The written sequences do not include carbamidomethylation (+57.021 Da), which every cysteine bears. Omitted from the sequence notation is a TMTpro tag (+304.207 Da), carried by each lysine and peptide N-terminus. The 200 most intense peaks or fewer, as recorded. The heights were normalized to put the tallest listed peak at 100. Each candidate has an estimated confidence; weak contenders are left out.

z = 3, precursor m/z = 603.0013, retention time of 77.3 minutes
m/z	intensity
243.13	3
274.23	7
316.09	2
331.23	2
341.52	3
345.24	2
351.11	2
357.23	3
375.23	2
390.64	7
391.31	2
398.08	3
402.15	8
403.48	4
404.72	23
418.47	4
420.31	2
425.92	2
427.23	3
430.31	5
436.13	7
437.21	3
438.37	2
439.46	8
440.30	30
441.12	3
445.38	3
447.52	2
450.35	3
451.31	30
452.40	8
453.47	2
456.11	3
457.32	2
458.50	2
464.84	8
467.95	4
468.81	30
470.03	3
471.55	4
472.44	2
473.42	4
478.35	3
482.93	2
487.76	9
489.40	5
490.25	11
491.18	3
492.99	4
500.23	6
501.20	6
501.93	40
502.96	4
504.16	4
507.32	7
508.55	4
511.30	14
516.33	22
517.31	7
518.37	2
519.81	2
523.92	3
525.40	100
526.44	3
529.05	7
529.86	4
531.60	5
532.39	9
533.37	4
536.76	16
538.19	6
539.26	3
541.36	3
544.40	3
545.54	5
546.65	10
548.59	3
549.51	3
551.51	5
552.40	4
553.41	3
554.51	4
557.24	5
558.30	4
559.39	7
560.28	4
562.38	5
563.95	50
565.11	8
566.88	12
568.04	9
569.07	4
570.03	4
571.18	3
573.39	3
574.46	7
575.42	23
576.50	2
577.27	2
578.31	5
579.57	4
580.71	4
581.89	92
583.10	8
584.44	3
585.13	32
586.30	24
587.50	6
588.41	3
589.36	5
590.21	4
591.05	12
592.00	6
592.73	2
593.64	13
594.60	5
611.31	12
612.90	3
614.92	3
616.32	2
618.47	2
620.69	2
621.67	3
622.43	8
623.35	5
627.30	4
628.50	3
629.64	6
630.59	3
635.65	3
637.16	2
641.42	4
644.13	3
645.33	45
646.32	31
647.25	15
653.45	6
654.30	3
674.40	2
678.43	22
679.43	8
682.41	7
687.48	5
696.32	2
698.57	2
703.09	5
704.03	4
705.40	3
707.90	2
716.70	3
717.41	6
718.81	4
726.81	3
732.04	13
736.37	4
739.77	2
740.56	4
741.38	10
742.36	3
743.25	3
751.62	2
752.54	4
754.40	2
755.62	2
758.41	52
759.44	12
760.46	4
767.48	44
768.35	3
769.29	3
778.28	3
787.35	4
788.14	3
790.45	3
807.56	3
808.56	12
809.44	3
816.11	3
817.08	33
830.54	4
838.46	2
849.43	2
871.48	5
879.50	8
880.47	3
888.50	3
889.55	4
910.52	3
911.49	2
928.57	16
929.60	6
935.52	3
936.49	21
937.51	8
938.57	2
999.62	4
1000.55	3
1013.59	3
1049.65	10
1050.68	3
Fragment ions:
* 274.23 = y2 +VR
* 345.24 = y3 +A
* 402.15 = y4 +G
* 516.33 = y5 +N
* 645.33 = y6 +E
* 758.41 = y7 +L
* 871.48 = y8 +I
* 928.57 = y9 +G
* 464.84 = y9++
* 404.72 = b4++
* 879.50 = b5 +A
* 936.49 = b6 +G
* 468.81 = b6++
* 1049.65 = b7 +I
* 525.40 = b7++
* 581.89 = b8++ +L
* 732.04 = b11++ +ENG
* 767.48 = b12++ +A
* 817.08 = b13++ +V
* 741.38 = y7-NH3
* 517.31 = y5 isotope
* 742.36 = y7-NH3 isotope
* 759.44 = y7 isotope
* 880.47 = b5 isotope
* 929.60 = y9 isotope
* 937.51 = b6 isotope
* 1050.68 = b7 isotope
Ranked matches: {"VCPFAGILENGAVR": "99%"}
Elemental formula: C74[13C]7H132N20[15N]2O22S
Theoretical neutral mass: 1805.9783 Da
Intensity explained: 37%
Bonds covered: 10 of 13
Organism: Homo sapiens
Neutral mass: 1805.982 Da

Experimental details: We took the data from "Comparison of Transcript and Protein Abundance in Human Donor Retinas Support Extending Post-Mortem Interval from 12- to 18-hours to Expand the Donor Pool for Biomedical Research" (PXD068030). Species: Homo sapiens. The proteins underwent trypsin digestion. The fragmentation method was CID, and the measurements were made on Orbitrap Eclipse. MS2 resolution: low (0.5 m/z tolerance).